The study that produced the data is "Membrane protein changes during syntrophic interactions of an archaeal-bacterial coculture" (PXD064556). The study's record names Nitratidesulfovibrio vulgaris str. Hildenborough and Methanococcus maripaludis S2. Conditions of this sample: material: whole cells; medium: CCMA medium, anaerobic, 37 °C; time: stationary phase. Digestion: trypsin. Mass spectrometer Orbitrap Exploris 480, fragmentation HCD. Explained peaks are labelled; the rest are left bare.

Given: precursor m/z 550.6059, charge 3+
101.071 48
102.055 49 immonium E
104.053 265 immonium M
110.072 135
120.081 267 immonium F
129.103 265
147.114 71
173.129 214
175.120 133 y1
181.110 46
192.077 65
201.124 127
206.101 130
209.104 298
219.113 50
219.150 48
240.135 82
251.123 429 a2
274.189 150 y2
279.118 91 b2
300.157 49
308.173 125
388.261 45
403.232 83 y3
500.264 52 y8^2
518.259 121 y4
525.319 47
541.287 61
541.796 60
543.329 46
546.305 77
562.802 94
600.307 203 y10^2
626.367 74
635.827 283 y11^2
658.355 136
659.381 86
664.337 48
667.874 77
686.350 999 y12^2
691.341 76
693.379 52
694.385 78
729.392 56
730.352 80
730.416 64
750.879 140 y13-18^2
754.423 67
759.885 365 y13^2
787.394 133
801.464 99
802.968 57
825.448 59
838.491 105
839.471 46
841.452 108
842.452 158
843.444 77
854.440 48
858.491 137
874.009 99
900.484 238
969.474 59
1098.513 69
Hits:
  MFTAAERIPDDEVR - 99%
Molecular formula: C70H112N20O24S
Mass error: +4.8 ppm
Explained intensity: 44%
Cleavages seen: 9 of 13
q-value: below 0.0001
Protein: Peptidase, M24 family (DVU_1000, Q72DC9)
Location: 1-14
Order not shown by the fragments: A5-E6, R7-D10
Apparently also in the isolation window: AHVFAAGSNRLPLIQTHGLAK, 4+, precursor 551.07. Ions: y1 147.114, b2 209.104, b3 308.173, y5 525.319, y6 626.367, y7 754.423